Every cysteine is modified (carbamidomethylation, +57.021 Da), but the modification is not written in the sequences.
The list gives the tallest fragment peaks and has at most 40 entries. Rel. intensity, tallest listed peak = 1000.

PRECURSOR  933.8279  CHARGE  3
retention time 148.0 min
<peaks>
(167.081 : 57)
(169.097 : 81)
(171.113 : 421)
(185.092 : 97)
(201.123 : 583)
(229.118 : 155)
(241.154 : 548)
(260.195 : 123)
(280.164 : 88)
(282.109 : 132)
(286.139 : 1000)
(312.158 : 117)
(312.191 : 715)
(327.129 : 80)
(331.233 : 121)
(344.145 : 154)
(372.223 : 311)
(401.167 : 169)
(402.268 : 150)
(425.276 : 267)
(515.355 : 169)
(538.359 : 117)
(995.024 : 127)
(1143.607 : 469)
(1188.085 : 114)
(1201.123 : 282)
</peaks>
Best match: GLDIDPSIFNGDDKEVVEDLILAAIK
Confidence in the match: 0.90
Chemical formula: C125H203N29O43 | Precursor mass error: +1.0 ppm | Matched intensity: 59% | Protein: Nucleoid-associated protein SPO3570 (SPO3570, Q5LMJ3) | Protein's organism: Ruegeria pomeroyi | Neutral mass: 2798.462 Da | Order taken from the database: G1-L2, P6-I8, F9-I21, I25-K26
Annotation: [(167.08, "PS-H2O internal"), (171.11, "b2"), (185.09, "PS internal"), (201.12, "SI internal"), (229.12, "LD internal"), (260.20, "y2"), (286.14, "b3"), (331.23, "y3"), (344.15, "DID internal"), (402.27, "y4"), (515.36, "y5"), (995.02, "y18++"), (1143.61, "y21++"), (1201.12, "y22++")]

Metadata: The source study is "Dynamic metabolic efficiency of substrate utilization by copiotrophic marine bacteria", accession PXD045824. Organisms in this study: Alteromonas macleodii and Ruegeria pomeroyi DSS-3. Digest: trypsin. The instrument used was Orbitrap Fusion.